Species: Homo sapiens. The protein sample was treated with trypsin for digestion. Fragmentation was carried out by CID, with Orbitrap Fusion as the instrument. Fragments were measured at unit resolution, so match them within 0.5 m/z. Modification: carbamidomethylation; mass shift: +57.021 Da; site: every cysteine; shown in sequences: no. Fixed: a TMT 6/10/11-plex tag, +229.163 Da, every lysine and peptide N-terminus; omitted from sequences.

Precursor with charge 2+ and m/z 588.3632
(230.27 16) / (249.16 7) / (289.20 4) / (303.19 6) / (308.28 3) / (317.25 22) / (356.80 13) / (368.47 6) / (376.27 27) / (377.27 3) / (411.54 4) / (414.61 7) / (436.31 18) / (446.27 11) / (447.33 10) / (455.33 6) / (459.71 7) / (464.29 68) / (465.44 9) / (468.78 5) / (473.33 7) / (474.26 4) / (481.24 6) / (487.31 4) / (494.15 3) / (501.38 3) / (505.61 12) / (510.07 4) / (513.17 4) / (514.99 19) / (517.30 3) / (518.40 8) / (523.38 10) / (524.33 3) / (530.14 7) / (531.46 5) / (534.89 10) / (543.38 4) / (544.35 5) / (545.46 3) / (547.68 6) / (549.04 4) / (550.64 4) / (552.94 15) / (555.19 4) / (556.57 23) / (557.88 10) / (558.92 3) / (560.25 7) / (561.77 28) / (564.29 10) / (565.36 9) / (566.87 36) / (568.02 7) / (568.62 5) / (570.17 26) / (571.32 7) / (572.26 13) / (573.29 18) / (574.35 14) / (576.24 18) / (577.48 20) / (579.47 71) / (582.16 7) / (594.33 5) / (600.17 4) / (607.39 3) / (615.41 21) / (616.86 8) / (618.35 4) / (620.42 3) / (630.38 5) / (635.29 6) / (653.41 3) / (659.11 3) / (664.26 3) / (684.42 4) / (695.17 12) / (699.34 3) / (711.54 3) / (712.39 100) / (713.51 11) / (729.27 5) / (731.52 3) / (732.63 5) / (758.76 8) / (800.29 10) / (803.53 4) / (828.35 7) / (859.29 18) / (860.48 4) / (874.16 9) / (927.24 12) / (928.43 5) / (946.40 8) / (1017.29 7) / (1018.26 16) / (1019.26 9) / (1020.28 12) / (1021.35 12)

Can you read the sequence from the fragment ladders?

The precursor at m/z 588.3632 with charge 2+ has a neutral mass of 1174.712 Da.

Series: y; read from: C-terminus; start: water plus a proton (19.018):
y1 376.27: +357.25 = K(+229.16)
y2 447.33: +71.06 = A
y3 518.40: +71.07 = A
y4 615.41: +97.01 = P
y5 712.39: +96.98 = P
Last y ion to MH+: 463.33 = a gap consistent with A + Y, or F + S, or H + P, or M(+15.99) + S, after taking off the terminal +229.16

Reading the b ions from the N-terminus, with a proton (1.007) as the start:
b1 317.25: +316.24 = S with the terminal +229.16
b2 464.29: +147.04 = F

Assigned peptide SFPPAAK, theoretical mass 1174.712 Da.

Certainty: confident
Peaks accounted for:
| m/z | ion |
|---|---|
| 289.20 | a1 |
| 317.25 | b1 |
| 356.80 | y5^2 |
| 376.27 | y1 |
| 377.27 | y1 M+1 |
| 436.31 | a2 |
| 446.27 | b2-H2O |
| 447.33 | y2 |
| 464.29 | b2 |
| 465.44 | b2 M+1 |
| 501.38 | y3-NH3 |
| 518.40 | y3 |
| 543.38 | b3-H2O |
| 579.47 | prec-H2O^2 |
| 615.41 | y4 |
| 630.38 | a4 |
| 712.39 | y5 |
| 713.51 | y5 M+1 |